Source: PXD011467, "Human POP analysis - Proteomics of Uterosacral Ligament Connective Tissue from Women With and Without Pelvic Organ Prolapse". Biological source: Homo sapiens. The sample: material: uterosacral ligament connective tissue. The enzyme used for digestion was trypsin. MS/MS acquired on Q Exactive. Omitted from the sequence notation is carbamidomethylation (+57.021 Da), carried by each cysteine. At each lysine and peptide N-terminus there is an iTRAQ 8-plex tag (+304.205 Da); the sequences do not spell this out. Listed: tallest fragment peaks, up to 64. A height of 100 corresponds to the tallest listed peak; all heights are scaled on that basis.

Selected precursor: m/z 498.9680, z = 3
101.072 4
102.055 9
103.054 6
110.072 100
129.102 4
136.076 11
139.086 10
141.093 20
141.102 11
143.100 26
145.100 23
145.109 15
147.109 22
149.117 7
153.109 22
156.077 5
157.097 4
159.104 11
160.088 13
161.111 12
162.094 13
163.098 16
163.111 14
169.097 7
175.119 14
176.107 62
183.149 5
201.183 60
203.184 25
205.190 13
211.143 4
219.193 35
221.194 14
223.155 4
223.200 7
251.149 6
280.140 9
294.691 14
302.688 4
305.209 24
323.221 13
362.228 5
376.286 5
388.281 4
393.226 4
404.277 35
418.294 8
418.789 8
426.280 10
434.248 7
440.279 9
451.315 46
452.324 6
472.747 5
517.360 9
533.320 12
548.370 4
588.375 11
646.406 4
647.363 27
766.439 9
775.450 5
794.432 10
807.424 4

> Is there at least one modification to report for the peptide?
No, none.

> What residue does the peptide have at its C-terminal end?
Lysine, symbol K.

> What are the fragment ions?
- 451.32: y1
- 588.38: y2
- 294.69: y2 2+
- 404.28: b1
- 533.32: b2
- 647.36: b3
- 794.43: b4
- 376.29: a1
- 766.44: a4
- 102.06: imm E
- 110.07: imm H
- 305.21: cleaved tag

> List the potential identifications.
VENFIHK, probability 98%

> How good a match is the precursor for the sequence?
Error +0.4 ppm vs. calculated m/z 498.9678.

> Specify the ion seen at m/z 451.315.
m/z 451.315, ion y1, the last residue (K), charge 1+.

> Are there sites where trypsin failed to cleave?
Count: 0.

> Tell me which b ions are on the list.
b1, b2, b3 and b4.